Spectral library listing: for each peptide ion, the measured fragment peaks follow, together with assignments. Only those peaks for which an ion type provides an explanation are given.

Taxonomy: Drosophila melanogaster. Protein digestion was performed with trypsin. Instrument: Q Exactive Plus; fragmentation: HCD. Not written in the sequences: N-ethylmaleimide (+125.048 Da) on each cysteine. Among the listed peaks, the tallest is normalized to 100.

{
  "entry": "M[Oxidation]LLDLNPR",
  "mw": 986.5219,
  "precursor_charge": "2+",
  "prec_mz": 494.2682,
  "ms2": [[70.066,14,"Imm-P"],[86.097,100,"Imm-L/I"],[175.119,12,"y1"],[197.129,8,"b2-64"],[233.132,58,"a2"],[255.145,5,"y2-17"],[261.127,18,"b2"],[272.172,12,"y2"],[310.213,3,"b3-64"],[374.211,14,"b3"],[386.215,8,"y3"],[462.270,23,"p-64^2"],[485.757,5,"p-17^2"],[489.237,3,"b4"],[499.299,24,"y4"],[614.326,43,"y5"],[727.410,61,"y6"],[840.494,8,"y7"]]
}
Confidence in the match: 99%

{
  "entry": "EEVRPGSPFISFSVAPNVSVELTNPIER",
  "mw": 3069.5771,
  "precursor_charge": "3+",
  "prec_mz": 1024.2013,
  "ms2": [[212.103,16,"int PN"],[311.172,15,"int PNV"],[514.263,6,"b4"],[514.299,18,"y4"],[556.791,7,"b10^2"],[591.304,8,"b11-18^2"],[600.311,7,"b11^2"],[626.315,6,"int PNVSVE"],[628.342,16,"y5"],[664.837,8,"b12-18^2"],[708.352,19,"b13-18^2"],[717.358,8,"b13^2"],[729.390,22,"y6"],[734.395,24,"y13^2"],[755.365,7,"b7"],[757.886,8,"b14-18^2"],[769.913,9,"y14^2"],[802.411,9,"b15^2"],[842.474,18,"y7"],[971.516,32,"y8"],[999.491,10,"b9"],[1070.587,15,"y9"],[1112.574,18,"b10"],[1157.617,45,"y10"],[1181.598,5,"b11-18"],[1199.609,8,"b11"],[1256.688,9,"y11"],[1346.674,6,"b12"],[1370.734,7,"y12"],[1415.699,8,"b13-18"],[1433.709,6,"b13"],[1450.758,7,"y13-17"],[1467.782,100,"y13"],[1504.784,6,"a14"],[1532.776,17,"b14"],[1538.818,27,"y14"],[1575.819,8,"a15"],[1603.813,53,"b15"]]
}
Confidence in the match: 99%

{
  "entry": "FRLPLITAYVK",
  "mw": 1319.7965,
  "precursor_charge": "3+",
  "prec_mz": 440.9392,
  "ms2": [[120.081,14,"Imm-F"],[129.103,13,"y1-18"],[130.087,6,"y1-17"],[136.076,25,"Imm-Y"],[145.097,8,"int TA-28"],[147.113,19,"y1"],[173.092,10,"int TA"],[183.150,6,"int LP-28"],[197.129,4,"int IT-18"],[207.113,4,"int AY-28"],[211.145,3,"int LP"],[215.139,8,"int IT"],[228.171,3,"y2-18"],[235.108,7,"int AY"],[246.181,27,"y2"],[257.661,16,"b4^2"],[287.150,5,"b2-17"],[291.168,4,"y5^2"],[304.177,12,"b2"],[314.203,4,"b5^2"],[336.155,27,"int TAY"],[389.266,5,"a3"],[409.245,27,"y3"],[417.261,45,"b3"],[434.938,4,"p-18^3"],[435.225,6,"int TAYV"],[435.271,4,"p-18^3 13C"],[447.783,3,"b8-18^2"],[480.282,20,"y4"],[514.315,4,"b4"],[581.330,69,"y5"],[599.403,38,"a5"],[627.398,100,"b5"],[676.405,3,"y6-18"],[694.414,22,"y6"],[712.488,7,"a6"],[740.482,15,"b6"],[807.495,3,"y7"]]
}
Confidence in the match: 99%

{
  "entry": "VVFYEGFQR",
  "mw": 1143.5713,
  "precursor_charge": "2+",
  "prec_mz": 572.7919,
  "ms2": [[84.045,10,"Imm-E-18"],[101.071,7,"Imm-Q"],[102.055,6,"Imm-E"],[120.081,48,"Imm-F"],[136.076,26,"Imm-Y"],[158.093,23,"y1-17"],[171.149,99,"a2"],[175.119,16,"y1"],[199.144,61,"b2"],[346.213,8,"b3"],[473.725,6,"y7^2"],[507.267,26,"y4"],[636.310,43,"y5"],[799.374,45,"y6"],[946.442,100,"y7"]]
}
Confidence in the match: 99%